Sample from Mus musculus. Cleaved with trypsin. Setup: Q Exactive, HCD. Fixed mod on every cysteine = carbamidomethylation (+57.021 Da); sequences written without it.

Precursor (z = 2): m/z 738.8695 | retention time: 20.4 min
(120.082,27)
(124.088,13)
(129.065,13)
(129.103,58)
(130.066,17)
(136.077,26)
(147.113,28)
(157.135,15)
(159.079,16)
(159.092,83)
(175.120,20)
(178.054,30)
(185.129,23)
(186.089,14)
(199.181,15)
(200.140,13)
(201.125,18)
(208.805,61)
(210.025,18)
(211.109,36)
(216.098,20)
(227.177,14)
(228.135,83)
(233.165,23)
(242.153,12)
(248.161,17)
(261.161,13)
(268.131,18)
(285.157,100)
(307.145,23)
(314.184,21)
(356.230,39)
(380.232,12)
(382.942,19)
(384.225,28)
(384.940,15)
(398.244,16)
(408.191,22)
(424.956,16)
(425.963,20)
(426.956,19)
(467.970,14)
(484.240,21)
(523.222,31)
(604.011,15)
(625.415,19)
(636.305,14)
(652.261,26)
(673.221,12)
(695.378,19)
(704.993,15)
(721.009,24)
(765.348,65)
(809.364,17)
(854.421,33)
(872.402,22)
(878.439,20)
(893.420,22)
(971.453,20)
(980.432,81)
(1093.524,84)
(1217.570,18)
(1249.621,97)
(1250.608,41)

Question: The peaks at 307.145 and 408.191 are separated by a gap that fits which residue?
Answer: Observed 101.046, residue mass 101.048, matched to threonine (T).

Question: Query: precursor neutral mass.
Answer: In daltons, 1475.724, from (m/z − 1.00728) × 2.

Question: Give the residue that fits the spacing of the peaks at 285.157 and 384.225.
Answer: Observed difference: 99.068. Matching residue: valine (V). Residue mass: 99.068.

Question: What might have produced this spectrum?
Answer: {"VQGVISQLEDTCK": "almost certain, 99%"}

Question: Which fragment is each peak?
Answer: 129.103 [y1-H2O] | 147.113 [y1] | 186.089 [internal QG] | 200.140 [a2] | 201.125 [internal IS] | 211.109 [b2-NH3] | 216.098 [internal SQ] | 228.135 [b2] | 242.153 [internal QL] | 268.131 [b3-NH3] | 285.157 [b3] | 307.145 [y2] | 356.230 [a4] | 384.225 [b4] | 398.244 [internal QGVI] | 408.191 [y3] | 523.222 [y4] | 652.261 [y5] | 695.378 [b7-NH3] | 765.348 [y6] | 980.432 [y8] | 1093.524 [y9] | 1249.621 [y11]

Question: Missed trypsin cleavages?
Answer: No site was missed.

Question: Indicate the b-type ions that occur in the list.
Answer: b2, b3 and b4.